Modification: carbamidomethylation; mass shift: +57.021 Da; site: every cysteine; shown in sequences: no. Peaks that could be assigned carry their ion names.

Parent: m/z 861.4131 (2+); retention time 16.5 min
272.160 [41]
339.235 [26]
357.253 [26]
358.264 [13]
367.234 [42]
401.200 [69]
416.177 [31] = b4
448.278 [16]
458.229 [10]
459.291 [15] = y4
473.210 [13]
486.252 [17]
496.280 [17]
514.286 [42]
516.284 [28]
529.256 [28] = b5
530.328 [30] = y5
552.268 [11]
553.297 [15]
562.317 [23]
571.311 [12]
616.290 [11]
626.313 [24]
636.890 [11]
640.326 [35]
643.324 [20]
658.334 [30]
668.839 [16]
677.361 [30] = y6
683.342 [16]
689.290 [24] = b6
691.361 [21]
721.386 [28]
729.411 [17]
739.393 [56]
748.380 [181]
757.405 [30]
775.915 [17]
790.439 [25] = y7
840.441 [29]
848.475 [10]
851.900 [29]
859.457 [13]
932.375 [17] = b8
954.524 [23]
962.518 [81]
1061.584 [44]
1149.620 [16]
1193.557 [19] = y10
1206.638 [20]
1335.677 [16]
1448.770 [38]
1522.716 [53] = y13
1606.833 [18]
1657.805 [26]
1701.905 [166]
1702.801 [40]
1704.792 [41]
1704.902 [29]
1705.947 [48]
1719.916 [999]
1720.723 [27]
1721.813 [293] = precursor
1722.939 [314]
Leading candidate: AQTDLCNELM(+15.99)AQALK, probability 90%
Modifications: oxidation on M10
Monoisotopic mass: 1720.8124 Da
Precursor mass error: -0.4 ppm
Matched intensity: 16%
Backbone bonds with an ion: 8 of 14
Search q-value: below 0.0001
Likely also present: LGTIEGSVTLGENTTVK [z=2] - b3 272.16, y4 448.28, b5 514.29, y5 562.32, b7 658.33, y6 691.36, y7 748.38, b8 757.41, y10 1061.58

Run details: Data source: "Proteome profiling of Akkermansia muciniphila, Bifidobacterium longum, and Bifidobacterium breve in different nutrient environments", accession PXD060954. Sample species: Akkermansia muciniphila ATCC BAA-835. Conditions of this sample: strain: ATCC BAA-835; treatment: monoculture; medium: BHI base medium; material: cell pellet; time: 24 h. Enzyme: trypsin. What were the spectra measured on? timsTOF Pro.